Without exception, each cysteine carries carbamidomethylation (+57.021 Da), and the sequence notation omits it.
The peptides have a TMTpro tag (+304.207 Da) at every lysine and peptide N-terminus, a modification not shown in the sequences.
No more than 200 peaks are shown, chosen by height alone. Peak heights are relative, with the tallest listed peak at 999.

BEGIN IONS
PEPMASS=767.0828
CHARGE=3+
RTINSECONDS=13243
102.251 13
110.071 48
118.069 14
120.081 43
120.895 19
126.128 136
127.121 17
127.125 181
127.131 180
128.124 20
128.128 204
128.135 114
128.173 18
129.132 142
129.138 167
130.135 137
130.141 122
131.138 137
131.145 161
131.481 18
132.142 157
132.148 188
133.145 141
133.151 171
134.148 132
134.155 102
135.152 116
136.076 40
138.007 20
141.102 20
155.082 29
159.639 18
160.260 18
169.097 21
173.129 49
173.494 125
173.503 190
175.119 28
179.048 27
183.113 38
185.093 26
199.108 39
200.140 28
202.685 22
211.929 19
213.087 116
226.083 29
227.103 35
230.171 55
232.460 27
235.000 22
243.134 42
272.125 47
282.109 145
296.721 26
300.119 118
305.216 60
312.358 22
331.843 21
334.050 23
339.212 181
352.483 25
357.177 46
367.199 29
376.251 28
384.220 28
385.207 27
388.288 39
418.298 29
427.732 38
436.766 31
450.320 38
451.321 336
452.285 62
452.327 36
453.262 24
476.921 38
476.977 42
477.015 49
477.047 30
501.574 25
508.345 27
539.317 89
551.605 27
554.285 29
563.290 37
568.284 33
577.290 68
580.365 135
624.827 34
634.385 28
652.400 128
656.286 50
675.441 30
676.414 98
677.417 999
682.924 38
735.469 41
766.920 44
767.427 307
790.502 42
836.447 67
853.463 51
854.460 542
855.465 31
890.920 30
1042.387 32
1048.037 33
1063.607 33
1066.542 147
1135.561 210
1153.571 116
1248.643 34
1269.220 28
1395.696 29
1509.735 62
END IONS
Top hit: FSIDSPDSLENIPEK, probability 99%
Modified residues: only the fixed ones
Formula: C90[13C]14H165N19[15N]4O34
Precursor mass error: +1.1 ppm
Termini: one end was not made by the enzyme
Order not shown by the fragments: D4-S5, P6-D7, L9-E10
Assigned peaks:
immonium F 120.081
reporter 126.128
reporter 127.121
reporter 127.125
reporter 127.131
reporter 128.124
reporter 128.128
reporter 128.135
reporter 129.132
reporter 129.138
reporter 130.135
reporter 130.141
reporter 131.138
reporter 131.145
reporter 132.142
reporter 132.148
reporter 133.145
reporter 133.151
reporter 134.148
reporter 134.155
reporter 135.152
SP internal 185.093
PE-CO internal 199.108
PD internal 213.087
PE internal 227.103
LE internal 243.134
DSP-H2O internal 282.109
DSP internal 300.119
intact tag 305.216
y3++ 339.212
LEN internal 357.177
y1 451.321
b1 452.285
y1 isotope 452.327
b2 539.317
y2 580.365
b3-H2O 634.385
b3 652.400
PDSLEN internal 656.286
y3 677.417
y4 790.502
b5-H2O 836.447
b5 854.460
b5 isotope 855.465
b7 1066.542
b8-H2O 1135.561
b8 1153.571
b9-H2O 1248.643
b10 1395.696
b11 1509.735

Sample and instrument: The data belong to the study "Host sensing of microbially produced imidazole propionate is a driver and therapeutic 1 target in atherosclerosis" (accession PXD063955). Taxon: Mus musculus. enzyme=trypsin. Tandem mass spectra were obtained on Orbitrap Fusion by means of HCD fragmentation.